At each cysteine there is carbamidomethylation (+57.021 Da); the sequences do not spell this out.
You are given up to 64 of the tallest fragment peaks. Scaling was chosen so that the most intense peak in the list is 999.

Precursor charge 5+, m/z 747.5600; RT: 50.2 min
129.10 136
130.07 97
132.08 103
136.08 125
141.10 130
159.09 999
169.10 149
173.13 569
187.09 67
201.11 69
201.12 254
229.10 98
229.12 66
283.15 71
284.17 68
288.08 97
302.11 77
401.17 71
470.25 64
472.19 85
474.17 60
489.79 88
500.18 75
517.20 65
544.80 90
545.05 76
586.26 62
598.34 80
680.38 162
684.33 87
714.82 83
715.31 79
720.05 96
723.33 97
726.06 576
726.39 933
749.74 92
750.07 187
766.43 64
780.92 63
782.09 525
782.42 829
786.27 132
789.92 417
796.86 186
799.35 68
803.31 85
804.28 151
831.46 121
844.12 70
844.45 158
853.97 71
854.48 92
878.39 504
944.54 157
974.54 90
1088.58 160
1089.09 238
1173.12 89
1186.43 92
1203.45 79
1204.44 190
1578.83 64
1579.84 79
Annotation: 129.10 is y1-H2O+, 136.08 is immonium Y, 159.09 is immonium W, 284.17 is y2+, 288.08 is internal-N(deam)GD, 401.17 is internal-N(deam)GDL, 470.25 is internal-PMLQ, 474.17 is internal-DWN(deam)G, 489.79 is y9++, 500.18 is b4-NH3+, 517.20 is b4+, 598.34 is internal-PMLQK, 680.38 is y6+, 726.06 is y19+++, 726.39 is y19+++ 13C, 749.74 is y20+++, 750.07 is y20+++ 13C, 780.92 is y14-H2O++, 782.09 is y21+++, 782.42 is y21+++ 13C, 786.27 is b7-H2O+, 789.92 is y14++, 804.28 is b7+, 844.12 is y22+++, 844.45 is y22+++ 13C, 853.97 is y15++, 854.48 is y15++ 13C, 974.54 is y17++, 1088.58 is y19++, 1089.09 is y19++ 13C, 1186.43 is b11-H2O+, 1204.44 is b11+, 1578.83 is y14+, 1579.84 is y14+ 13C
Putative peptide: QSDWN(deam)GDLDGDWPAPMLQKPPYQDGLKPEGIHK, probability 85%; alternatively Q(deam)SDWNGDLDGDWPAPMLQKPPYQDGLKPEGIHK, probability 5%
Error: +3.1 ppm
Bonds covered: 12 of 32
Taxon: Homo sapiens
Observed mass: 3732.764 Da
Order not fixed by the main ion series: Q1-W4, N5-D7, L8-D11, P15-M16, L17-Q18, P20-D24, G25-K27, P28-I31, H32-K33

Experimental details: The sample is from Homo sapiens. The peptides result from digestion with trypsin. Fragmentation type: HCD.